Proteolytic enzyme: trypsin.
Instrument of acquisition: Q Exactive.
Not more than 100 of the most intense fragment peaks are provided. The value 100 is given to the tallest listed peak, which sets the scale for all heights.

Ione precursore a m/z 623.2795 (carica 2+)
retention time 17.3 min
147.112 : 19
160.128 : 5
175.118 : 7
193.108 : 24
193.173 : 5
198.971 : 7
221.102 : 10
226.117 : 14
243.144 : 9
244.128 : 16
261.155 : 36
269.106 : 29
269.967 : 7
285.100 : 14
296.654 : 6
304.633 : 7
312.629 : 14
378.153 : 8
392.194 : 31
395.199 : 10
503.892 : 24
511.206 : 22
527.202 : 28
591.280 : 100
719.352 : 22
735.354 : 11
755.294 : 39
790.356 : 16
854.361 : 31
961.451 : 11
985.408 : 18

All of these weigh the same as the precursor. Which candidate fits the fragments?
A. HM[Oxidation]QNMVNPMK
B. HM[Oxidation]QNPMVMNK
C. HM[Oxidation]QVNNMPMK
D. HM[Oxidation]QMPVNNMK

Candidate B.

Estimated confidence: 95%
Fragment matches: 147.112 -> y1 | 221.102 -> b2-CH4SO | 243.144 -> y2-H2O | 244.128 -> y2-NH3 | 261.155 -> y2 | 285.100 -> b2 | 312.629 -> b5 2+ | 378.153 -> b6 2+ | 392.194 -> y3 | 527.202 -> b4 | 591.280 -> prec-CH4SO 2+ | 719.352 -> y6 | 755.294 -> b6 | 854.361 -> b7 | 961.451 -> y8 | 985.408 -> b8